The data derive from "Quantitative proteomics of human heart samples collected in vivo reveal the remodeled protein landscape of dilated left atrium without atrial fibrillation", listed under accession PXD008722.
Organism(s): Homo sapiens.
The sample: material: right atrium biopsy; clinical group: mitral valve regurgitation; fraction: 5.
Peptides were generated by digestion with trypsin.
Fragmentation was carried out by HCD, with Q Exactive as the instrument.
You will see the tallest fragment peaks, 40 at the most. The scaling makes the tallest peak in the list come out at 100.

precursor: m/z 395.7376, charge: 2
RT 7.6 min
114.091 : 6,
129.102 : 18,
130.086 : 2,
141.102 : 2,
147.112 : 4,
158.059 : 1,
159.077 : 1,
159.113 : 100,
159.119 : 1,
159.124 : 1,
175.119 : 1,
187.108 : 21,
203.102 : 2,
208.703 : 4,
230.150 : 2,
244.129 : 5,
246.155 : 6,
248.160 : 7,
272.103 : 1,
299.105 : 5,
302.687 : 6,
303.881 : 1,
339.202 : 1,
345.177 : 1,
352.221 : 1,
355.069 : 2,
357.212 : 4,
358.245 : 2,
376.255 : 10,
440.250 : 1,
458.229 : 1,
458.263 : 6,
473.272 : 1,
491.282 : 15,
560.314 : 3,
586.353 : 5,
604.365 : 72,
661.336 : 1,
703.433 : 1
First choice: SVLDKTK
Confidence in the match: very strong, 99%
Modified residues: none
Molecular formula: C34H63N9O12
Monoisotopic mass: 789.4596 Da
Error: +1.3 ppm
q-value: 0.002
Source protein: Protein PRRC1 (PRRC1, Q96M27)
Residues: 228-234
Organism: Homo sapiens
Neutral mass: 789.461 Da
Stretches of unproven order: none
Fragment matches: 129.102 is y1-H2O, 130.086 is y1-NH3, 147.112 is y1, 159.113 is a2, 187.108 is b2, 230.150 is y2-H2O, 244.129 is internal DK, 248.160 is y2, 302.687 is y5(2+), 345.177 is internal DKT, 352.221 is y6(2+), 357.212 is internal LDK, 358.245 is y3-H2O, 376.255 is y3, 458.263 is internal LDKT, 473.272 is y4-H2O, 491.282 is y4, 586.353 is y5-H2O, 604.365 is y5, 703.433 is y6